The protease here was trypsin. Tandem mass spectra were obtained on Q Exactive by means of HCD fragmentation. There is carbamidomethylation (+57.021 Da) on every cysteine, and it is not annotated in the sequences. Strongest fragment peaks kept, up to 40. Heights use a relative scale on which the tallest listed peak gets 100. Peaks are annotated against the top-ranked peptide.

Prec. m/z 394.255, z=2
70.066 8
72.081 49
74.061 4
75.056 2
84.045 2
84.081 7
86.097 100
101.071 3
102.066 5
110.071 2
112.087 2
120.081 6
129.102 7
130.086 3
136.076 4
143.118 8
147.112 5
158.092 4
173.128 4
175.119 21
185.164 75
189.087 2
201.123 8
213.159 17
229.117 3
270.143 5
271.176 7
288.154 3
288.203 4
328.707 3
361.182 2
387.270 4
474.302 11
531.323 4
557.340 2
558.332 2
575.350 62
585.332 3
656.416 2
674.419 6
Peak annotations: y(1)+ +R 175.119 | y(2)+ +L 288.203 | y(3)+ +V 387.270 | y(4)+ +S 474.302 | y(5)+ +T 575.350 | y(6)+ +V 674.419 | b(2)+ +LV 213.159 | y(1)-NH3+ 158.092 | y(2)-NH3+ 271.176 | y(5)-H2O+ 557.340 | y(6)-H2O++ 328.707 | a(2)+ 185.164 | internal-VT-CO 173.128 | internal-TS 189.087 | internal-VT 201.123 | internal-VTS-H2O 270.143 | internal-VTS 288.154 | imm V 72.081 | imm T 74.061 | imm L/I 86.097 | imm R-NH3 112.087
Suggested sequence: LVTSVLR
Certainty: 0.98
PTMs: none
Formula: C35H66N10O10
Calculated mass: 786.4963 Da
Specificity: one end was not made by the enzyme